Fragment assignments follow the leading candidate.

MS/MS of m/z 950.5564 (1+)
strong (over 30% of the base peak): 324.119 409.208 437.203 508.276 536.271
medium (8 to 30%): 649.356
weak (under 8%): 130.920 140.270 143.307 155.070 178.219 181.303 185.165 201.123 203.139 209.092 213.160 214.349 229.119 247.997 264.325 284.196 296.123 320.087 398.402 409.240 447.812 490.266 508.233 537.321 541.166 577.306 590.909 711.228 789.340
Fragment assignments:
* 203.139 = y2 +AL
* 209.092 = b2 +(pyro)-QP
* 324.119 = b3 +D
* 437.203 = b4 +L
* 536.271 = b5 +V
* 649.356 = b6 +L
* 284.196 = y3-H2O
* 296.123 = a3
* 409.208 = a4
* 508.276 = a5
* 185.165 = internal LV-CO
* 201.123 = internal DL-CO
* 213.160 = internal LV
* 229.119 = internal DL
Top hit: (pyro)-QPDLVLVAL, probability 99%
Modified residues: cyclisation to pyroglutamate on the N-terminus | Elemental formula: C45H75N9O13 | Monoisotopic mass: 949.5484 Da | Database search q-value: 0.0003

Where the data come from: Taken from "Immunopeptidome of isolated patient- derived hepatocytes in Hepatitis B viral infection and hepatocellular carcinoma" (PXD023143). Species sampled: Homo sapiens. Sample details: extract: HLA-I bound peptides (immunoprecipitation). No enzymatic digestion preceded the measurement of these peptides. The peptide ions were fragmented by HCD; the mass spectrometer was Orbitrap Fusion Lumos.